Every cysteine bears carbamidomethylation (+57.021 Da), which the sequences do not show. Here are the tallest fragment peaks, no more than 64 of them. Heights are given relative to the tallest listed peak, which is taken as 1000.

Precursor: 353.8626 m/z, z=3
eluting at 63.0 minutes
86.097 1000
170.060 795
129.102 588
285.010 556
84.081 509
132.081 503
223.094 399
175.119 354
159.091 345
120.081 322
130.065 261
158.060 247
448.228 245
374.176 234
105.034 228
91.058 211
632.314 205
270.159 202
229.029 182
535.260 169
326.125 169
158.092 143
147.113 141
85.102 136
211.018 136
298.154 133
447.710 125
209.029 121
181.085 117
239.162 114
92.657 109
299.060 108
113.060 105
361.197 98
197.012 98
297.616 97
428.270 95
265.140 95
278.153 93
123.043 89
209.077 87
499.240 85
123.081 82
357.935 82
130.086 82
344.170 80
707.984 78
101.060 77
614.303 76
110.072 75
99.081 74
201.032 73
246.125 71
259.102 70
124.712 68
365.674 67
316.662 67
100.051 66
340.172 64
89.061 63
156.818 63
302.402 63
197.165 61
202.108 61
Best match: WKIPSSWR
Est. probability: 99%
PTMs: none | Formula: C51H74N14O11 | Matched intensity: 30% | Bond coverage: 6 of 7 | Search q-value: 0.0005 | Observed mass: 1058.566 Da | Order not fixed by the main ion series: W1-K2
Annotated peaks: {"imm(K-NH3)": 84.081, "imm(L/I)": 86.097, "b2^2": 158.092, "imm(W)": 159.091, "y1": 175.119, "b2-NH3": 298.154, "y5^2": 316.662, "y2-NH3": 344.170, "y2": 361.197, "b3": 428.270, "y3": 448.228, "y4": 535.260, "y5-H2O": 614.303, "y5": 632.314}

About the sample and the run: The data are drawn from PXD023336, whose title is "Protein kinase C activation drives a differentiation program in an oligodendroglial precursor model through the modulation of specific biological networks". The sample under study is from Homo sapiens. The sample: strain: MO3.13 oligodendroglial cell line; material: cells; treatment: untreated control; medium: DMEM high glucose with 10% FBS. Cleavage enzyme: trypsin. MS instrument: Q Exactive | fragmentation: HCD.